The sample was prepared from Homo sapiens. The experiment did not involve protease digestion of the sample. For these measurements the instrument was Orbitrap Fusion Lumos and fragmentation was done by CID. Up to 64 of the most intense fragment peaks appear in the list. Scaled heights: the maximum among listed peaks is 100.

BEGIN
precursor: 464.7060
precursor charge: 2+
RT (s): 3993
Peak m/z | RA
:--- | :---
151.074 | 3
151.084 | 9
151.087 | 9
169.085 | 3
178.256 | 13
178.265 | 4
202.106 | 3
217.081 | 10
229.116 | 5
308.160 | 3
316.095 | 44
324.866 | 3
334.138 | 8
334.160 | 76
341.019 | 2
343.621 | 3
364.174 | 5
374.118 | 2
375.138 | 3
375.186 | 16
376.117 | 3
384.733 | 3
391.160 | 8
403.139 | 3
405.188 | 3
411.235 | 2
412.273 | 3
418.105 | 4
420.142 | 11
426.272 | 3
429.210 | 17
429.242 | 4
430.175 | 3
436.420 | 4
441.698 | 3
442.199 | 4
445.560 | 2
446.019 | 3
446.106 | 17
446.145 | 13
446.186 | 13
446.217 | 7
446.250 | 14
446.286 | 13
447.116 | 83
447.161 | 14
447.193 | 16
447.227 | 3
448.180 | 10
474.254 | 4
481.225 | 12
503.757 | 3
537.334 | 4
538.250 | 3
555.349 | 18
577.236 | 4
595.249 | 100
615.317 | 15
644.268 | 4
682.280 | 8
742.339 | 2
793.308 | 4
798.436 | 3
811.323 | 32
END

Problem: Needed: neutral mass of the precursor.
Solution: That works out to 927.397 Da: (m/z − 1.00728) × 2.

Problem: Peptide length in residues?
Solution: 9 residues in total.

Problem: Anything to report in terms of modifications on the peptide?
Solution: No modifications to list.

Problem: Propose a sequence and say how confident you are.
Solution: GEFGGFSEV - good, 90%; GEFNFSEV - speculative, 5%

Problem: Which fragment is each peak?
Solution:
ion	m/z
b6+	595.249
y3+	334.160
b8+	811.323
y4+	481.225
b5+	448.180
b7+	682.280
b4+	391.160
b3+	334.138
y2-H2O+	229.116
b8-H2O+	793.308
b6-H2O+	577.236
b5-H2O+	430.175
y5+	538.250
y7+	742.339

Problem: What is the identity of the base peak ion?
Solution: m/z 595.249: b6+, the first 6 residues (GEFGGF), charge 1+.

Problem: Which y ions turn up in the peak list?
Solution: y3, y4, y5 and y7.

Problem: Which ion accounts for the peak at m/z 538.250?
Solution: The ion observed at m/z 538.250 is y5+. It represents the last 5 residues (GFSEV), charge 1+.